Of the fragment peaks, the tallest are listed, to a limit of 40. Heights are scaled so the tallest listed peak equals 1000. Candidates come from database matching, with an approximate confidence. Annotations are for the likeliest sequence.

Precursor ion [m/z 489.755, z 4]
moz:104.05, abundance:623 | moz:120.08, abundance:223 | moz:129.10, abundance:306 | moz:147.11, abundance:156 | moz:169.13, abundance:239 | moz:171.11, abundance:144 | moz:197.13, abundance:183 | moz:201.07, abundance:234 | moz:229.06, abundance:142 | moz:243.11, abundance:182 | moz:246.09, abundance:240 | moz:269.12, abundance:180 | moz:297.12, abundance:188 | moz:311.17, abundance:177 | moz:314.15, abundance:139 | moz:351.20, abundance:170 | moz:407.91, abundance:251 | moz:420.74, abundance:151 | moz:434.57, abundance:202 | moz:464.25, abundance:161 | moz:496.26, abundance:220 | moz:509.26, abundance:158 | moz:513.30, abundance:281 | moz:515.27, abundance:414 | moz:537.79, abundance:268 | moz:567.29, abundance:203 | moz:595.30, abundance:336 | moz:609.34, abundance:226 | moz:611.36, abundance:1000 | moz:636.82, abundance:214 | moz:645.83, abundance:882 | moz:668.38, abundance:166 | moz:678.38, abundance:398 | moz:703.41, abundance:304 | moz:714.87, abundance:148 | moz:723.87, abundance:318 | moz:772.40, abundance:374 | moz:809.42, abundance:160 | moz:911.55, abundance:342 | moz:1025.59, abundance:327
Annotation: 147.11 = y1+, 703.41 = y6+, 420.74 = y7++, 464.25 = y8++, 537.79 = y9++, 595.30 = y10++, 645.83 = y11++, 723.87 = y13++, 772.40 = y14++, 515.27 = y14+++, 243.11 = b3+, 314.15 = b4+, 567.29 = b7+, 129.10 = y1-H2O+, 636.82 = y11-H2O++, 714.87 = y13-H2O++, 297.12 = b4-NH3+, 169.13 = internal-VP-CO, 171.11 = internal-AV, 197.13 = internal-VP, 120.08 = F immonium
Shortlist:
* ANGAVPGVTDFSHTLDRAK (99%)
PTMs: none
Matched intensity: 50%
Backbone bonds with an ion: 12 of 18
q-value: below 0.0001
From protein: Tetratricopeptide TPR_2 repeat protein (Amuc_0544, B2UP12)
Location: 302-320
Species: Akkermansia muciniphila
Observed mass: 1954.991 Da

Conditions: The biological source of the sample is Akkermansia muciniphila ATCC BAA-835. Experimental condition: strain: MucT (ATCC BAA-835); material: cells; medium: basal medium; treatment: vehicle control; time: 12 h. Proteolysis: trypsin. The measurements used Orbitrap Exploris 480 as the mass spectrometer and HCD for fragmentation.